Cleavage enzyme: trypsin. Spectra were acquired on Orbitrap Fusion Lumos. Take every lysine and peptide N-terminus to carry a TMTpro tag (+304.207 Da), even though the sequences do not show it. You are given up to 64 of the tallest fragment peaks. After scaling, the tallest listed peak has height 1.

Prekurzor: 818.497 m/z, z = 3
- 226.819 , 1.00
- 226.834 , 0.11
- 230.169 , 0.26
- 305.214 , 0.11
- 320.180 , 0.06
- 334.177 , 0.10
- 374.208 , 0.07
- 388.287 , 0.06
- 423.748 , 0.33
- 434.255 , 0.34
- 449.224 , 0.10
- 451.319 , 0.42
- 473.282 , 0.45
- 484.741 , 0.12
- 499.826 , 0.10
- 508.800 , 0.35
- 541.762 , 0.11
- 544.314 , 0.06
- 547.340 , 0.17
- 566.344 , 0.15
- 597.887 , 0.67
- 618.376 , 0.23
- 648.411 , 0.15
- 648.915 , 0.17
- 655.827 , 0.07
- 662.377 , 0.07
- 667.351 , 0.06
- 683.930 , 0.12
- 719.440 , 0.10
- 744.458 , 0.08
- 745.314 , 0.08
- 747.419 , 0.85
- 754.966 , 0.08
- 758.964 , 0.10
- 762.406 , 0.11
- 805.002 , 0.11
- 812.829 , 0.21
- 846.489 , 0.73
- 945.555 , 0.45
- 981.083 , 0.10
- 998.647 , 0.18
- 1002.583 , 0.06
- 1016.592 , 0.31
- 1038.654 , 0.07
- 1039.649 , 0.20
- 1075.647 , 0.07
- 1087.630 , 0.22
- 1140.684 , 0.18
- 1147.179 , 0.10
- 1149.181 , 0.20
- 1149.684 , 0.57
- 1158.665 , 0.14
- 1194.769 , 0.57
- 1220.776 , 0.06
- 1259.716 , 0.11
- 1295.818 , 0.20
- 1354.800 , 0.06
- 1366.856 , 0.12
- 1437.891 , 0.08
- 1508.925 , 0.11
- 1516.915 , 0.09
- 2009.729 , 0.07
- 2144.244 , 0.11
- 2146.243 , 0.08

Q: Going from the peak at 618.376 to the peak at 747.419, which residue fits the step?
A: The interval measures 129.043 and matches glutamate (E), residue mass 129.043.

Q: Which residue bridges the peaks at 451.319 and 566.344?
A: For a gap of 115.025, the match is aspartate (D), with residue mass 115.027.

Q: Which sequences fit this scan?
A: {"ELAEVVAAATPVKDK": "high, 99%"}

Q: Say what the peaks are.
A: y1 (451.319), y2 (566.344), y3 (998.647), y3^2+ (499.826), y5 (1194.769), y5^2+ (597.887), y6 (1295.818), y6^2+ (648.411), y7 (1366.856), y7^2+ (683.930), y8 (1437.891), y9 (1508.925), y9^2+ (754.966), b1 (434.255), b2 (547.340), b3 (618.376), b4 (747.419), b5 (846.489), b6 (945.555), b7 (1016.592), b8 (1087.630), b9 (1158.665), b10 (1259.716), internal-PVKD (744.458), tag ion (305.214), y6^2+ M+1 (648.915)

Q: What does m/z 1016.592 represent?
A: The ion b7 accounts for m/z 1016.592: the first 7 residues (ELAEVVA), charge 1+.

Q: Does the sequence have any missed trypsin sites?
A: 1 missed: after K13.

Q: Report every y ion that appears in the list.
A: y1, y2, y3, y5, y6, y7, y8 and y9.

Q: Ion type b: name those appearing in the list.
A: b1, b2, b3, b4, b5, b6, b7, b8, b9 and b10.